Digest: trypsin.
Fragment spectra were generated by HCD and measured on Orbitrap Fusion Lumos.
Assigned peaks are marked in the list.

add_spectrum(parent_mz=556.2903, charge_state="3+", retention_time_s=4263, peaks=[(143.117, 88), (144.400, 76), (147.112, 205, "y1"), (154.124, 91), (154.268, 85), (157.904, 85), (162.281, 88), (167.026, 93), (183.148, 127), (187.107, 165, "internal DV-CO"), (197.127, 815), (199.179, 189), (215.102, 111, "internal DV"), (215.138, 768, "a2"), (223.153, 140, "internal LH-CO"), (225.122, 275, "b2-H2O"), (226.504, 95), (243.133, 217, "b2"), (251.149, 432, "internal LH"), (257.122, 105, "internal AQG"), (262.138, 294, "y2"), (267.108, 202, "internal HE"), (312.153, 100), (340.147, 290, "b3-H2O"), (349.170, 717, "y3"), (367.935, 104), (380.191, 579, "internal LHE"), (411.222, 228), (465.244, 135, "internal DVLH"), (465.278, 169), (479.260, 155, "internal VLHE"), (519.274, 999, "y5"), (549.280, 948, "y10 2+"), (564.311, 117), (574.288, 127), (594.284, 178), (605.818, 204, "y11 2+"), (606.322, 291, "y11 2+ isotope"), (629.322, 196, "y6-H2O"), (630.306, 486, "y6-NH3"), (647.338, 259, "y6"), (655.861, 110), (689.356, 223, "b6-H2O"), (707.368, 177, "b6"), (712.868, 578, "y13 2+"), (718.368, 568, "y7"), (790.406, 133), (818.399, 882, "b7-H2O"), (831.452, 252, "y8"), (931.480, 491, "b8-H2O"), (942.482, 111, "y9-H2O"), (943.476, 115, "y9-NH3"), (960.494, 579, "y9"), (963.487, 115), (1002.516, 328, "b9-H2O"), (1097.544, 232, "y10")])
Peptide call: ELDVLHELAQGLSN[Deamidated]K
ID confidence: near certain, 99%
Mods: deamidation on N14
Elemental formula: C72H119N19O26
Monoisotopic mass: 1665.8574 Da
Explained intensity: 80%